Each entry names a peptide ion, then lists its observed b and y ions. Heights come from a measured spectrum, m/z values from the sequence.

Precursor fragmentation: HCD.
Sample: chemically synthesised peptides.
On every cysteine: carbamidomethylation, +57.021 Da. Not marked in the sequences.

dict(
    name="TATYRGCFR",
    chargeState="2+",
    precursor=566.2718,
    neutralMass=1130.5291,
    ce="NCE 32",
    mass_to_charge=[173.0921, 175.1190, 274.1397, 322.1874, 348.1739, 429.7056, 480.2294, 515.7480, 539.2395, 593.3042, 810.3563, 957.4247],
    i=[93, 100, 15, 12, 10, 13, 19, 20, 86, 14, 16, 28],
    ion=["b2", "y1", "b3", "y2", "y5++", "y6++", "y7++", "y8++", "y4", "b5", "b7", "b8"]
)

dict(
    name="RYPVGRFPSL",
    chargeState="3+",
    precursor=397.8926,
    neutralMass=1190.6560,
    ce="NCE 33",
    mass_to_charge=[132.1019, 209.1159, 219.1339, 316.1867, 320.1717, 365.2114, 417.2245, 436.7531, 438.7456, 463.2551, 487.2720, 516.2929, 518.2847, 530.7880, 573.3143, 619.3562, 676.3777, 729.4155, 775.4461, 876.4839, 973.5366],
    i=[26, 3, 1, 6, 100, 88, 2, 1, 23, 2, 5, 9, 2, 19, 6, 2, 35, 1, 4, 5, 2],
    ion=["y1", "b3++", "y2", "y3", "b2", "b6++", "b3", "y8++", "b7++", "y4", "b8++", "b4", "y9++", "b9++", "b5", "y5", "y6", "b6", "y7", "b7", "b8"]
)

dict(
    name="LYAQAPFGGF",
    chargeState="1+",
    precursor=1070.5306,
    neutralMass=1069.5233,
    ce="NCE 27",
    mass_to_charge=[166.0863, 223.1077, 277.1547, 280.1292, 348.1918, 427.1976, 476.2504, 524.2504, 547.2875, 595.2875, 644.3402, 723.3461, 791.4086, 794.3832, 848.4301, 905.4516, 957.4465],
    i=[1, 1, 5, 2, 5, 6, 5, 100, 11, 28, 2, 3, 2, 3, 3, 4, 1],
    ion=["y1", "y2", "b2", "y3", "b3", "y4", "b4", "y5", "b5", "y6", "b6", "y7", "b7", "y8", "b8", "b9", "y9"]
)

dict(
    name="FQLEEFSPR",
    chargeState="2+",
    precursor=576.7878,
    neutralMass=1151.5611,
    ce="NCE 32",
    mass_to_charge=[175.1190, 253.6397, 272.1717, 276.1343, 359.2037, 389.2183, 503.2536, 506.2722, 518.2609, 635.3148, 647.3035, 764.3574, 877.4414, 1005.5000],
    i=[2, 1, 9, 61, 11, 6, 1, 22, 1, 26, 1, 43, 100, 3],
    ion=["y1", "y4++", "y2", "b2", "y3", "b3", "y8++", "y4", "b4", "y5", "b5", "y6", "y7", "y8"]
)

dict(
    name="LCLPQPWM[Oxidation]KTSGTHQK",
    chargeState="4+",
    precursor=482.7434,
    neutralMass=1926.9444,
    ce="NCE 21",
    mass_to_charge=[147.1128, 274.1220, 275.1714, 387.2061, 439.5520, 484.2588, 514.5892, 517.2584, 552.2839, 605.6274, 610.2980, 612.3174, 658.8244, 771.3801],
    i=[2, 36, 1, 27, 27, 6, 63, 10, 67, 14, 8, 7, 100, 16],
    ion=["y1", "b2", "y2", "b3", "y11+++", "b4", "y13+++", "y9++", "y14+++", "y15+++", "y10++", "b5", "y11++", "y13++"]
)

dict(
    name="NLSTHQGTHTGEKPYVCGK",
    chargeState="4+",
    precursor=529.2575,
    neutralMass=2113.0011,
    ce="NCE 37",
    mass_to_charge=[147.1128, 204.1343, 228.1343, 362.1783, 364.1649, 463.2333, 566.9387, 569.7817, 600.6213, 626.2966, 629.6320, 717.3457, 723.3494, 839.4006, 849.9045, 851.4444],
    i=[53, 25, 33, 59, 77, 34, 20, 42, 20, 32, 28, 22, 100, 16, 16, 21],
    ion=["y1", "y2", "b2", "y6++", "y3", "y4", "y15+++", "y10++", "y16+++", "y5", "y17+++", "y13++", "y6", "b8", "y15++", "y7"]
)

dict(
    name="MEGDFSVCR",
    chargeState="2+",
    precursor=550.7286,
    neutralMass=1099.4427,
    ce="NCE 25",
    mass_to_charge=[175.1190, 261.0904, 318.1118, 334.6629, 335.1496, 420.6871, 433.1388, 434.2180, 485.2084, 521.2501, 580.2072, 667.2392, 668.3185, 766.3076, 783.3454, 840.3669, 969.4095],
    i=[3, 42, 6, 1, 7, 1, 9, 7, 3, 21, 2, 1, 26, 1, 8, 100, 29],
    ion=["y1", "b2", "b3", "y5++", "y2", "y7++", "b4", "y3", "y8++", "y4", "b5", "b6", "y5", "b7", "y6", "y7", "y8"]
)

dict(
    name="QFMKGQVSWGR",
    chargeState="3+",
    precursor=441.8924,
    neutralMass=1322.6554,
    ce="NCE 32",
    mass_to_charge=[175.1190, 209.6135, 232.1404, 253.1295, 276.1343, 418.2197, 459.2512, 505.2518, 524.7715, 592.2912, 598.3057, 604.3202, 732.3787, 789.4002, 917.4952],
    i=[18, 1, 23, 3, 1, 45, 12, 100, 6, 15, 2, 28, 4, 25, 4],
    ion=["y1", "y3++", "y2", "y4++", "b2", "y3", "y8++", "y4", "y9++", "b5", "y10++", "y5", "y6", "y7", "y8"]
)

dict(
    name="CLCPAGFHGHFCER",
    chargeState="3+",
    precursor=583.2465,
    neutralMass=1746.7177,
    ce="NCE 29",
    mass_to_charge=[175.1190, 274.1220, 434.1526, 464.1922, 471.7036, 472.1993, 573.7485, 609.2671, 611.2606, 657.7935, 737.8088, 748.3195, 794.3508, 805.3410, 942.3999, 943.3913, 1146.4897],
    i=[13, 29, 17, 2, 9, 3, 12, 15, 8, 100, 57, 7, 7, 23, 15, 3, 3],
    ion=["y1", "b2", "b3", "y3", "y7++", "b8++", "y9++", "y10++", "y4", "y11++", "y12++", "y5", "y13++", "y6", "y7", "b8", "y9"]
)

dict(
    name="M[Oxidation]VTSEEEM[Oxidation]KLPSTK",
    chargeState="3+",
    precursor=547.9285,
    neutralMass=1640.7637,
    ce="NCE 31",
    mass_to_charge=[147.1128, 247.1111, 248.1605, 335.1925, 348.1588, 410.7335, 432.2453, 475.2548, 545.3293, 604.2974, 605.7701, 647.8134, 654.2965, 673.4243, 693.2760, 698.3372, 747.8715, 820.4597, 949.5023, 1078.5449, 1207.5875],
    i=[33, 35, 15, 11, 9, 10, 100, 8, 24, 11, 3, 24, 3, 13, 2, 59, 11, 4, 6, 4, 3],
    ion=["y1", "b2", "y2", "y3", "b3", "y7++", "y4", "y8++", "y5", "y10++", "b10++", "y11++", "b11++", "y6", "b6", "y12++", "y13++", "y7", "y8", "y9", "y10"]
)

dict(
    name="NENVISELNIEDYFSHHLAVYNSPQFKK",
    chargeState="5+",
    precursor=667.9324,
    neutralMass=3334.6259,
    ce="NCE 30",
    mass_to_charge=[147.1128, 244.0928, 275.2078, 324.1974, 358.1357, 367.7134, 422.2762, 457.2041, 506.2665, 550.3348, 555.8007, 570.2882, 601.6494, 647.3875, 647.8613, 656.0038, 657.3203, 694.3462, 716.3908, 734.4196, 737.3604, 775.0551, 775.7097, 784.9202, 786.3629, 813.0693, 828.4363, 848.4625, 850.7640, 899.4469, 901.9705, 922.7889, 983.5021, 1011.5258, 1013.4898, 1041.0156, 1105.5369, 1110.5942, 1162.0790, 1163.0609, 1181.6313, 1219.1003, 1294.7155],
    i=[18, 81, 10, 12, 52, 4, 13, 100, 13, 2, 4, 31, 10, 56, 3, 14, 13, 37, 18, 25, 40, 29, 28, 17, 31, 19, 29, 39, 4, 13, 32, 9, 26, 43, 16, 38, 43, 26, 9, 13, 25, 8, 11],
    ion=["y1", "b2", "y2", "y5++", "b3", "y6++", "y3", "b4", "y8++", "y4", "y9++", "b5", "y15+++", "y5", "y11++", "y16+++", "b6", "y17+++", "y12++", "y6", "y18+++", "y19+++", "b20+++", "y13++", "b7", "y20+++", "y14++", "y7", "y21+++", "b8", "y15++", "y23+++", "y16++", "y8", "b9", "y17++", "y18++", "y9", "y19++", "b20++", "y10", "y20++", "y11"]
)

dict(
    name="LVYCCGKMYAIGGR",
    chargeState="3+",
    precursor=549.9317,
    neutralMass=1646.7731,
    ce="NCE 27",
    mass_to_charge=[175.1190, 213.1598, 289.1619, 402.2459, 473.2831, 476.7553, 556.7706, 636.3464, 636.7859, 718.3176, 767.3868, 767.8518, 881.4008, 952.5033, 1012.4413, 1112.5339, 1246.5417],
    i=[1, 14, 8, 8, 10, 1, 10, 7, 17, 100, 6, 20, 1, 3, 1, 4, 1],
    ion=["y1", "b2", "y3", "y4", "y5", "y9++", "y10++", "y6", "y11++", "y12++", "y7", "y13++", "b7", "y9", "b8", "y10", "b10"]
)

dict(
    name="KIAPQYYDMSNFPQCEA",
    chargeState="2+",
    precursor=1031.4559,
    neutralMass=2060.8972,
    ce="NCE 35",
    mass_to_charge=[219.0975, 242.1863, 313.2234, 379.1282, 507.1868, 538.3348, 604.2396, 701.3981, 729.8397, 751.3079, 864.4614, 979.4883, 1110.5288, 1311.6038, 1458.6722],
    i=[5, 3, 25, 66, 10, 12, 100, 14, 5, 14, 6, 15, 8, 10, 6],
    ion=["y2", "b2", "b3", "y3", "y4", "b5", "y5", "b6", "b12++", "y6", "b7", "b8", "b9", "b11", "b12"]
)

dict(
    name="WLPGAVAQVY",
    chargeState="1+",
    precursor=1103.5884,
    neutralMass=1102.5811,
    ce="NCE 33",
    mass_to_charge=[182.0812, 281.1496, 300.1707, 397.2234, 409.2082, 454.2449, 480.2453, 525.2820, 624.3504, 695.3875, 804.4250, 823.4461, 917.5091, 922.5145],
    i=[7, 8, 14, 2, 6, 2, 6, 21, 28, 17, 100, 16, 2, 14],
    ion=["y1", "y2", "b2", "b3", "y3", "b4", "y4", "b5", "b6", "b7", "y8", "b8", "y9", "b9"]
)